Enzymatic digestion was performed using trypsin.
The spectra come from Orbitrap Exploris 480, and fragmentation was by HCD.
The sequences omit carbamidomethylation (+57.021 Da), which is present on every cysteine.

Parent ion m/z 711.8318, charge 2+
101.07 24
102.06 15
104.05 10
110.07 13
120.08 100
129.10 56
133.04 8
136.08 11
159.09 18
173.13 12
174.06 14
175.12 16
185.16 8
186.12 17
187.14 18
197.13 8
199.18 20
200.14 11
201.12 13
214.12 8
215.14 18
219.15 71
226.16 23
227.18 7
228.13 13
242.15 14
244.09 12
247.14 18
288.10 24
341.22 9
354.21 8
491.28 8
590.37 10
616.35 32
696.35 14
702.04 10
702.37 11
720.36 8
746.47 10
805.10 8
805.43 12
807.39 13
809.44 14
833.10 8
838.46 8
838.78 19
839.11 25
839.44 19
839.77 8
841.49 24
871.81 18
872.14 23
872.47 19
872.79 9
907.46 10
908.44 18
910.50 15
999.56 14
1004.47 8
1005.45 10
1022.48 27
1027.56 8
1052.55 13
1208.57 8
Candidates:
#1 [Acetyl]-MNLNTSSDLETR - fairly confident, 90%
PTMs: acetylation on the N-terminus
Elemental formula: C56H95N17O24S
Precursor mass error: +2.4 ppm
Order not shown by the fragments: S7-T11
Fragment ions:
102.06 → imm E
104.05 → imm M
174.06 → b1
175.12 → y1
288.10 → b2
720.36 → y6
807.39 → y7
908.44 → y8
1004.47 → y9-H2O
1005.45 → y9-NH3
1022.48 → y9